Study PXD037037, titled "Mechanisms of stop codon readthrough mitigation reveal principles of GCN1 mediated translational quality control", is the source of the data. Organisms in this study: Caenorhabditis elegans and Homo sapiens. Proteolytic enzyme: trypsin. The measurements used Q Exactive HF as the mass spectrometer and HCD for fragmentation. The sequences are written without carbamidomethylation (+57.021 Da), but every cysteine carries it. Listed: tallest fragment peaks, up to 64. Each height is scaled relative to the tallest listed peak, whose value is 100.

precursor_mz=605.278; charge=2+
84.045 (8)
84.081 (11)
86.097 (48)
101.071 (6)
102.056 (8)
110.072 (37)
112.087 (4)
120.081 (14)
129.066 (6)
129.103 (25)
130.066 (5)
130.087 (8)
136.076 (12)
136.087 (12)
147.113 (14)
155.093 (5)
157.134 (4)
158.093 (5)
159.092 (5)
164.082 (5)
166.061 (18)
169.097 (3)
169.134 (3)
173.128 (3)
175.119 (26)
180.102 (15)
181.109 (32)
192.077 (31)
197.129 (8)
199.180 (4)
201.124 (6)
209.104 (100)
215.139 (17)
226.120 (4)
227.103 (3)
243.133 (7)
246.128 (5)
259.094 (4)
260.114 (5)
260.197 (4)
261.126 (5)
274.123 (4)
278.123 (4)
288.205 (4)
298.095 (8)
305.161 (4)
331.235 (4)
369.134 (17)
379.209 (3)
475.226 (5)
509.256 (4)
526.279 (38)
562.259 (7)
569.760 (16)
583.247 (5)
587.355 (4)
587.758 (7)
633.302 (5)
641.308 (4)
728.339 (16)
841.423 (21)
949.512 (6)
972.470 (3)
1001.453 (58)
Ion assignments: [(175.12, "y_1 +R"), (379.21, "y_3 +GF"), (526.28, "y_4 +F"), (641.31, "y_5 +D"), (728.34, "y_6 +S"), (841.42, "y_7 +L"), (1001.45, "y_8 +C"), (569.76, "y_9++ +H"), (209.10, "b_2 +AH"), (369.13, "b_3 +C"), (158.09, "y_1-NH3"), (305.16, "y_2-NH3"), (509.26, "y_4-NH3"), (181.11, "a_2"), (173.13, "internal LS-CO"), (201.12, "internal LS"), (246.13, "internal CL-CO"), (274.12, "internal CL"), (298.10, "internal HC"), (86.10, "imm L/I"), (110.07, "imm H"), (112.09, "imm R-NH3"), (120.08, "imm F")]
Top candidate: AHCLSDFGFR (very strong)
PTMs: only the fixed ones
Theoretical neutral mass: 1208.5397 Da
Matched intensity: 60%
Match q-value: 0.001
Source protein: NADH dehydrogenase [ubiquinone] 1 alpha subcomplex subunit 9, mitochondrial (nduf-9, Q9N3H3)
Position in protein: 300-309
Species: Caenorhabditis elegans
Neutral mass: 1208.541 Da